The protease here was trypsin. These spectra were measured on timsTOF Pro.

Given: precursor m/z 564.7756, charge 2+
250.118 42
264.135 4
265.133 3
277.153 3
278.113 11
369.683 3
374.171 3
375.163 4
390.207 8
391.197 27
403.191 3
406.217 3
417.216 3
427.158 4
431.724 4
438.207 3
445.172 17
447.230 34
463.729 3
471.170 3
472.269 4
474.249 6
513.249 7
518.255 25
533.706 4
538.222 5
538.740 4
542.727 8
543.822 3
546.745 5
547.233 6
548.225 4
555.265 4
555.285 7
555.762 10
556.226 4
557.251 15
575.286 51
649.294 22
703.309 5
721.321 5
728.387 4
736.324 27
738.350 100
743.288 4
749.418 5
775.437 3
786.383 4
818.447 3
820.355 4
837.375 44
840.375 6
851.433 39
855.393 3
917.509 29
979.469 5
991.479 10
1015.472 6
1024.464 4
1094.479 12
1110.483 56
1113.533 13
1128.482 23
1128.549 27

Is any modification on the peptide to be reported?
The answer is no.

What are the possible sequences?
NYLYQGSQR, probability 0.99

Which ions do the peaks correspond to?
250.118 = a2+, 277.153 = int. YL, 278.113 = b2+, 369.683 = y6++, 374.171 = b3-NH3+, 390.207 = y3+, 391.197 = b3+, 417.216 = y7-H2O++, 447.230 = y4+, 555.762 = precursor-H2O++, 575.286 = y5+, 721.321 = b6-H2O+, 738.350 = y6+, 851.433 = y7+

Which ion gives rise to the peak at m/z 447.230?
The peak at m/z 447.230 comes from y4+, that is, the last 4 residues (GSQR), charge 1+.

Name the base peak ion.
m/z 738.350 represents y6+, namely the last 6 residues (YQGSQR), charge 1+.